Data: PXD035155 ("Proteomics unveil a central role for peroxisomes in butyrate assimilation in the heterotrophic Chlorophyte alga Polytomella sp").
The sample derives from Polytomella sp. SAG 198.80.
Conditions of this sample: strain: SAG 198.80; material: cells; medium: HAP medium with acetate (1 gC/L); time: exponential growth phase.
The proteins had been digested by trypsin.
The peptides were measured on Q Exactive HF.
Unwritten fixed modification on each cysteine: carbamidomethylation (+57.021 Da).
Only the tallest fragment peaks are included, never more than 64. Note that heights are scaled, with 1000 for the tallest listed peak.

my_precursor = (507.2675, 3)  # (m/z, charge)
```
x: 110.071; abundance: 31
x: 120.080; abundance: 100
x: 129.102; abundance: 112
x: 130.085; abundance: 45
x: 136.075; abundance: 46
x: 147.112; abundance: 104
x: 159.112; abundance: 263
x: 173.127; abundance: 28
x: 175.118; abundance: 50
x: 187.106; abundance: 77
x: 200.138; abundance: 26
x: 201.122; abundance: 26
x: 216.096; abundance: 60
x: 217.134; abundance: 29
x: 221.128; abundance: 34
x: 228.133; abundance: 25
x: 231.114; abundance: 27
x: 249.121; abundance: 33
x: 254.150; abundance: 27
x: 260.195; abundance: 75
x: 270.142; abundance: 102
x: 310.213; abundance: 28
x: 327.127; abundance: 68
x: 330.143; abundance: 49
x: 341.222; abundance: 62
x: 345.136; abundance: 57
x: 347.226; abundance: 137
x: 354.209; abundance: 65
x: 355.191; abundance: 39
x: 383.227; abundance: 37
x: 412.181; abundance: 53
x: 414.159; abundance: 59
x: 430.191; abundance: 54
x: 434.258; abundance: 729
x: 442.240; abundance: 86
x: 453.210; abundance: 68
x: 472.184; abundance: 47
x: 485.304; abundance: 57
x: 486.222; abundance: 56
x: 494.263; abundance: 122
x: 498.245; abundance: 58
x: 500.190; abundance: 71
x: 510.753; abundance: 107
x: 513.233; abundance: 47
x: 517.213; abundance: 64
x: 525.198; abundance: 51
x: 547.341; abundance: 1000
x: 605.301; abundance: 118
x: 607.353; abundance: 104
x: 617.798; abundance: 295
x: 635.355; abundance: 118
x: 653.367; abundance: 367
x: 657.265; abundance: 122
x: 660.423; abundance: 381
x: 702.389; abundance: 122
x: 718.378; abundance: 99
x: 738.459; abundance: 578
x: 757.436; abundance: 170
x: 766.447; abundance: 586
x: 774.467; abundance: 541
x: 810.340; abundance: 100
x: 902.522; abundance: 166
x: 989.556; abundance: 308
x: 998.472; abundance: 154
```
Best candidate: SVNETSGANLLSSLK 99%
Theoretical neutral mass: 1518.7890 Da
Bonds covered: 11 of 14
Protein: Mitochondrial ATP synthase subunit ASA6 (PPAR00522_LOCUS7081, E6PBK8)
Order not fixed by the main ion series: S1-V2, N3-E4, G7-A8
Annotation:
129.10: y1-H2O
130.09: y1-NH3
147.11: y1
159.11: a2
173.13: LS-CO internal
187.11: b2
200.14: NL-CO internal
201.12: LS internal
216.10: SGA internal
228.13: NL internal
260.20: y2
327.13: NET-H2O internal
345.14: NET internal
347.23: y3
412.18: b4-H2O
430.19: b4
434.26: y4
547.34: y5
660.42: y6
757.44: y7-NH3
774.47: y7
902.52: y9
989.56: y10